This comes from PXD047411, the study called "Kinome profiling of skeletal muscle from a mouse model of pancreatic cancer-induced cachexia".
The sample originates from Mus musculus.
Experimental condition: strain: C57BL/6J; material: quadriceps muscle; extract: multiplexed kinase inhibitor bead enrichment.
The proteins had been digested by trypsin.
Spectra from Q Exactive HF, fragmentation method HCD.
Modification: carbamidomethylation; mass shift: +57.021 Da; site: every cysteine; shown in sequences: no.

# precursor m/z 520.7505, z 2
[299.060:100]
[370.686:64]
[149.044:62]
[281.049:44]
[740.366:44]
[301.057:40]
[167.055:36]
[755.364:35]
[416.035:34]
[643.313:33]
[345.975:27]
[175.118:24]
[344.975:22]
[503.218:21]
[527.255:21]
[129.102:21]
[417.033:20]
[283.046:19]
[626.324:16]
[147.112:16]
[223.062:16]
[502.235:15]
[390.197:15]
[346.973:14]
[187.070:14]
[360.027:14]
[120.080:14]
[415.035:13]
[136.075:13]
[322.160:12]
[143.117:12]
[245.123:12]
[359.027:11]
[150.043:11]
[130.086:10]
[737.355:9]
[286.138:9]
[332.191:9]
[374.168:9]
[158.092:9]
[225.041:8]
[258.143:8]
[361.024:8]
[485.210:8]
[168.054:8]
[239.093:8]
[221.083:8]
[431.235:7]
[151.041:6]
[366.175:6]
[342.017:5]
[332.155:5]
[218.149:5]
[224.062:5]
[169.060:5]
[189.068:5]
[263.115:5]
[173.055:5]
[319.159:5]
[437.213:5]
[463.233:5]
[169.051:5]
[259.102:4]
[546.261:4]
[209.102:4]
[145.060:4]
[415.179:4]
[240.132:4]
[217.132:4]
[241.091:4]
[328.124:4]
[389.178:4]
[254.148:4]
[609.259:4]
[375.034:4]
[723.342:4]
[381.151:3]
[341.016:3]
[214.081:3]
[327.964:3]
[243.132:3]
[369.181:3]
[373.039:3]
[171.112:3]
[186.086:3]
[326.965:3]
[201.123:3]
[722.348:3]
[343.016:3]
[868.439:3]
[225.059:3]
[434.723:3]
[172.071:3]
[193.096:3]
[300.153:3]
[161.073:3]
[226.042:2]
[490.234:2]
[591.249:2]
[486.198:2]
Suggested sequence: DGIEVHAGDK [probable]
Modified residues: none
Chemical formula: C43H69N13O17
Intensity explained: 16%
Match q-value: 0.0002
From protein: Titin (Ttn, A2ASS6)
Protein's organism: Mus musculus
Residues whose order the peaks leave open: G8-D9
Peak labels:
147.112  y1 +K
319.159  y3 +GD
390.197  y4 +A
527.255  y5 +H
626.324  y6 +V
755.364  y7 +E
868.439  y8 +I
434.723  y8 2+
463.233  y9 2+ +G
173.055  b2 +DG
286.138  b3 +I
415.179  b4 +E
722.348  b7 +VHA
129.102  y1-H2O
130.086  y1-NH3
737.355  y7-H2O
369.181  y7-H2O 2+
145.060  a2
258.143  a3
Likely co-fragmented peptide: EGIPPDQQR [z=2] - y1 175.118, b2 187.070, b3 300.153, y3 431.235, y4 546.261, y5 643.313, y6 740.366